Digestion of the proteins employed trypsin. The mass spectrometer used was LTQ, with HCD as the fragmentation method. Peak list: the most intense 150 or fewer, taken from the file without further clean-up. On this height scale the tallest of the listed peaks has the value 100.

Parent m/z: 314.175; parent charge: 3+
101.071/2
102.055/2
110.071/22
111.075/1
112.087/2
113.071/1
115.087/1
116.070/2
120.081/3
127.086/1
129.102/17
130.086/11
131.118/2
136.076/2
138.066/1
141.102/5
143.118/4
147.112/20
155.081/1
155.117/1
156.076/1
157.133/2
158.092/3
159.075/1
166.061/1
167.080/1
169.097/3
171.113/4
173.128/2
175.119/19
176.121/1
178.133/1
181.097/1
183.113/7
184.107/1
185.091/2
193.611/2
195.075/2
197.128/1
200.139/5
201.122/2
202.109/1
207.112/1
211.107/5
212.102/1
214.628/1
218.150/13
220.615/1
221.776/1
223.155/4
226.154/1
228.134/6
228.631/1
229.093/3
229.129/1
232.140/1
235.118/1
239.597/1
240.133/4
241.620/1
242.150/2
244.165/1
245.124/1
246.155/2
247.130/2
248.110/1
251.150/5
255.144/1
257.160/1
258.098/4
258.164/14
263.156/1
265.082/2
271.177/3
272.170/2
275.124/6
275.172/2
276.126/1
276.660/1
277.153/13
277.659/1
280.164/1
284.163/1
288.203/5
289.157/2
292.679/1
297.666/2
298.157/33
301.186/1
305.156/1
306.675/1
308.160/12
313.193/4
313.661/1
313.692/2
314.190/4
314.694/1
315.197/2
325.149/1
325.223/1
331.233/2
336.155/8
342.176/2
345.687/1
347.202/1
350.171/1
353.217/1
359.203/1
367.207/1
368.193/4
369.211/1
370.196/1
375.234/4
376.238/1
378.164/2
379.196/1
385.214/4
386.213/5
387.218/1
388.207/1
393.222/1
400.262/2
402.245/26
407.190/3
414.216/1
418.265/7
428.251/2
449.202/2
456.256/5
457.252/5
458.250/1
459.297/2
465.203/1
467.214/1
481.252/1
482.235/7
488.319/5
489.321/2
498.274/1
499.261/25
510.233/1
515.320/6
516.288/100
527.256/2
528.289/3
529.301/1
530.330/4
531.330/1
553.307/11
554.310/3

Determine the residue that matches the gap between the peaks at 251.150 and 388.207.
The gap is 137.057, which matches histidine (H), residue mass 137.059.

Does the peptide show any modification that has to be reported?
No, nothing to report.

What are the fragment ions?
110.071 immonium H
111.075 immonium H M+1
112.087 immonium R-17
158.092 y1-17
175.119 y1
176.121 y1 M+1
223.155 a2
228.631 y4^2
251.150 b2
255.144 y2-17
272.170 y2
342.176 y3-17
345.687 y6^2
359.203 y3
370.196 b3-18
388.207 b3
414.216 y7^2
456.256 y4
553.307 y5
554.310 y5 M+1

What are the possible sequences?
IHHPPSPR (near certain)

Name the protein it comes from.
Universal stress protein PHOS32 (PHOS32, Q8VYN9), residues 16 to 23; the same sequence is also encoded elsewhere (other genes: 1).